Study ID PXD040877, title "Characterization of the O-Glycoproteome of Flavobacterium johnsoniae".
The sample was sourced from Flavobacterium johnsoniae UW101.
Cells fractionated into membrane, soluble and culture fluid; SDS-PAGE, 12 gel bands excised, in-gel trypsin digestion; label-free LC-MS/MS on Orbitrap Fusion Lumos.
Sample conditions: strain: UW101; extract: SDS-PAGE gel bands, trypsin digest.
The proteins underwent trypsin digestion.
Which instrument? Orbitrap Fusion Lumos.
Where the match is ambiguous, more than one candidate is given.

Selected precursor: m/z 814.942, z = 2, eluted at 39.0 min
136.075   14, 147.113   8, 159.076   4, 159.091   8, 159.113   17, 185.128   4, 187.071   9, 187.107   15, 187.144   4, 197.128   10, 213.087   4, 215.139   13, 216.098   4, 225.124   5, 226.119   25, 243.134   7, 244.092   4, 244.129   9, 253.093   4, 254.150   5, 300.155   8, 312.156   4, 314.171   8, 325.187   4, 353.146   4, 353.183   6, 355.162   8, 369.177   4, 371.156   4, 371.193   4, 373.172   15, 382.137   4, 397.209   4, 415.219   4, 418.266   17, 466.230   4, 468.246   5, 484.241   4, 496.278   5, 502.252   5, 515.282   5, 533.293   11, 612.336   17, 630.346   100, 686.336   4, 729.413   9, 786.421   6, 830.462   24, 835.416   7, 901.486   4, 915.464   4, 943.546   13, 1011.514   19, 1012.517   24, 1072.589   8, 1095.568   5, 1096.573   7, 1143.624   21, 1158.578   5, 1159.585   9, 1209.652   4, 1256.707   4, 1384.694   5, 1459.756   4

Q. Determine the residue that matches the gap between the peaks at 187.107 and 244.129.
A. Gap: 57.022 | Match: glycine (G) | Residue mass: 57.021

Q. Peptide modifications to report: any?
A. Yes, this peptide has deamidation on N12.

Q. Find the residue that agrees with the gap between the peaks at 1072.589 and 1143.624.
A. Gap of 71.035 observed, consistent with residue mass 71.037 for alanine (A).

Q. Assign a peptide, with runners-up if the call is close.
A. SVGEIAEITVPN[Deamidated]GTLK
Confidence: 99%

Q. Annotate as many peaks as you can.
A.
- y1 +K, 147.113
- y4 +GTL, 418.266
- y5 +N[Deamidated], 533.293
- y6 +P, 630.346
- y7 +V, 729.413
- y8 +T, 830.462
- y9 +I, 943.546
- y10 +E, 1072.589
- y11 +A, 1143.624
- y12 +I, 1256.707
- b2 +SV, 187.107
- b3 +G, 244.129
- b4 +E, 373.172
- b7 +IAE, 686.336
- y5-H2O, 515.282
- y6-H2O, 612.336
- b3-H2O, 226.119
- b4-H2O, 355.162
- b5-H2O, 468.246
- a2, 159.113
- internal GT, 159.076
- internal IA, 185.128
- internal GE, 187.071
- internal IT-CO, 187.144
- internal VP, 197.128
- internal PN[Deamidated], 213.087
- internal IT, 215.139
- internal EI-H2O, 225.124
- internal EI, 243.134
- internal GEI, 300.155
- internal VPN[Deamidated], 312.156
- internal EIA, 314.171
- internal VPN[Deamidated]G, 369.177
- internal PN[Deamidated]GT, 371.156
- internal GEIA, 371.193
- internal AEIT, 415.219
- internal PN[Deamidated]GTL, 484.241

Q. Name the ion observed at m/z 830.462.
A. Ion: y8. m/z: 830.462. Corresponds to the last 8 residues (TVPNGTLK), charge 1+.

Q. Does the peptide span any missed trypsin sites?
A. Zero missed sites.

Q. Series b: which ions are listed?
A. b2, b3, b4 and b7.

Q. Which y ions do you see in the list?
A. y1, y4, y5, y6, y7, y8, y9, y10, y11 and y12.